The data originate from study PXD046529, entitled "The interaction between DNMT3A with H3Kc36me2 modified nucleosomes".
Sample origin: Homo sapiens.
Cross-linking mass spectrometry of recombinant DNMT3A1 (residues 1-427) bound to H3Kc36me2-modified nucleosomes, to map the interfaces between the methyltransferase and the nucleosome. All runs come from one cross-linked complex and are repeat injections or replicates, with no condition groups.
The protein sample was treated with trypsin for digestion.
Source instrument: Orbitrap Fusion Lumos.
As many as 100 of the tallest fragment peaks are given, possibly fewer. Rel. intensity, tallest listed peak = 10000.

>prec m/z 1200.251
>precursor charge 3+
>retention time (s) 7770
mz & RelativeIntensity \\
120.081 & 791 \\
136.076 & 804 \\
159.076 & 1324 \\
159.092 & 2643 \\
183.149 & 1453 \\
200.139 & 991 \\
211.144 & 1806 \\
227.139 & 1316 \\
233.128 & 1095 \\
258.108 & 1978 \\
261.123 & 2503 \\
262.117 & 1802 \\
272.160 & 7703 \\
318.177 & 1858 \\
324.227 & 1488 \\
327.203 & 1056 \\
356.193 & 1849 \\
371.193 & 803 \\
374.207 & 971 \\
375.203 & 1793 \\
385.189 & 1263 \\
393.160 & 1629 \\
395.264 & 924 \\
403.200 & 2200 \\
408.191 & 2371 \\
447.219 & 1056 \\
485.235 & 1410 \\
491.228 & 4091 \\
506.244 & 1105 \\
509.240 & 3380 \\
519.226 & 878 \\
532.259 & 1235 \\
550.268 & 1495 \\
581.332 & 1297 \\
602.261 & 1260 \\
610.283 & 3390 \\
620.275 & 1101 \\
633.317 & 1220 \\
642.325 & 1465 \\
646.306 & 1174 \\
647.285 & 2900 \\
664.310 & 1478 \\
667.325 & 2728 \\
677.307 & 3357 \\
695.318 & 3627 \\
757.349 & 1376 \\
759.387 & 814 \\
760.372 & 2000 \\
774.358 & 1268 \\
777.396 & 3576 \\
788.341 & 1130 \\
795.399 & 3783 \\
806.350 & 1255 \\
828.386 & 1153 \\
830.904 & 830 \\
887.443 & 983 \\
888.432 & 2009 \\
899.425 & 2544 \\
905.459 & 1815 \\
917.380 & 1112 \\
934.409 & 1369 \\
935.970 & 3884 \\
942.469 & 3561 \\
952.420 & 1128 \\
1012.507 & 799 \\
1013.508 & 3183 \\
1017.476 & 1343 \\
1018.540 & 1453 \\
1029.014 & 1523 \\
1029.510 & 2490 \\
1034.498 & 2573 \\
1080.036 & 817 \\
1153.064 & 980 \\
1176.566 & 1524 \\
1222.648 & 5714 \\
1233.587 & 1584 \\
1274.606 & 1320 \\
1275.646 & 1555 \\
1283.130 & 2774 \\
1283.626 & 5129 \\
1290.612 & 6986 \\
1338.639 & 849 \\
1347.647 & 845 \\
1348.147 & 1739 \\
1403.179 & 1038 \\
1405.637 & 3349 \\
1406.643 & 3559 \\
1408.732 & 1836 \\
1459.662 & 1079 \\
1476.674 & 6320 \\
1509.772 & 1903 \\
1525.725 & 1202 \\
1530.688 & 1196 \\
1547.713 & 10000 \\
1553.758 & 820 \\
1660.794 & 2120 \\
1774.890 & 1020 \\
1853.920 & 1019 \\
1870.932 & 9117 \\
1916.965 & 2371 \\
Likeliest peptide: SALMFNLQEPYFTWPLIAADGGYAFK(cam)YENGK (very likely, 90%)
Molecular formula: C170H240N38O47S; Calculated mass: 3597.7279 Da; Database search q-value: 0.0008; Species: Escherichia coli; Measured neutral mass: 3597.731 Da; Order taken from the database: S1-A2, P10-Y11, F12-T13, N29-K31
What each peak is: imm F = 120.081, imm Y = 136.076, b(2) = 159.076, imm W = 159.092, internal-PL-CO = 183.149, internal-PL = 211.144, internal-PY-CO = 233.128, internal-QE = 258.108, internal-PY = 261.123, internal-FN = 262.117, b(3) = 272.160, y(3) = 318.177, internal-PLI = 324.227, internal-NLQ = 356.193, internal-LQE = 371.193, a(4) = 375.203, b(4)-H2O = 385.189, internal-MFN = 393.160, internal-PLIA = 395.264, b(4) = 403.200, internal-PYF = 408.191, y(4) = 447.219, internal-NLQE = 485.235, internal-LMFN = 506.244, internal-PYFT = 509.240, b(5)-H2O = 532.259, b(5) = 550.268, internal-PLIAAD = 581.332, y(5) = 610.283, b(6)-H2O = 646.306, b(6)-NH3 = 647.285, b(6) = 664.310, internal-PYFTW = 695.318, b(7)-H2O = 759.387, b(7)-NH3 = 760.372, y(14)++ = 774.358, b(7) = 777.396, y(6) = 795.399, y(15)++ = 830.904, y(16)++ = 887.443, b(8)-NH3 = 888.432, b(8) = 905.459, y(17)++ = 935.970, y(7) = 942.469, y(8) = 1013.508, b(9)-NH3 = 1017.476, y(18)++ = 1029.014, y(18)++ iso1 = 1029.510, b(9) = 1034.498, y(20)++ = 1153.064, y(9) = 1176.566, y(10) = 1233.587, y(22)-NH3++ = 1274.606, y(22)++ = 1283.130, y(22)++ iso1 = 1283.626, y(11) = 1290.612, y(23)-H2O++ = 1338.639, y(23)++ = 1347.647, y(23)++ iso1 = 1348.147, y(12) = 1405.637, y(12) iso1 = 1406.643, y(13) = 1476.674, y(14)-NH3 = 1530.688, y(14) = 1547.713, y(15) = 1660.794, y(17)-NH3 = 1853.920, y(17) = 1870.932